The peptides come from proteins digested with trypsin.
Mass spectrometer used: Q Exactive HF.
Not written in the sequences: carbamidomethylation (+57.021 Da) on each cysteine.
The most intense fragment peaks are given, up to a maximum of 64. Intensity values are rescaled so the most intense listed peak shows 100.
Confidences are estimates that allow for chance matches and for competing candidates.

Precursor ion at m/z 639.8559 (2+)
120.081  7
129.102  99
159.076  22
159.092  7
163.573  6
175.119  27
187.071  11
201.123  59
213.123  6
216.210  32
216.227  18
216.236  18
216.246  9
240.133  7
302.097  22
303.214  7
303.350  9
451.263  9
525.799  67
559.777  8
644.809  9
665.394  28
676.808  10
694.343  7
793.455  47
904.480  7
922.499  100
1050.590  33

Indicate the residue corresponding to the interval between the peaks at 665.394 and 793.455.
Taking the difference yields 128.061, in agreement with glutamine (Q), residue mass 128.059.

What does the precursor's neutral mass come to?
1277.697 Da, obtained as 2 × (m/z − 1.00728).

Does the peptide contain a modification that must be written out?
No, nothing to report.

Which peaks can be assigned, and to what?
y7 (922.499) | y8(2+) (525.799) | a2 (201.123) | y6 (793.455) | y8 (1050.590) | y5 (665.394) | y1 (175.119) | y3 (451.263) | y7-18 (904.480)

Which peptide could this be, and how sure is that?
DIKEQTLYIR, 0.99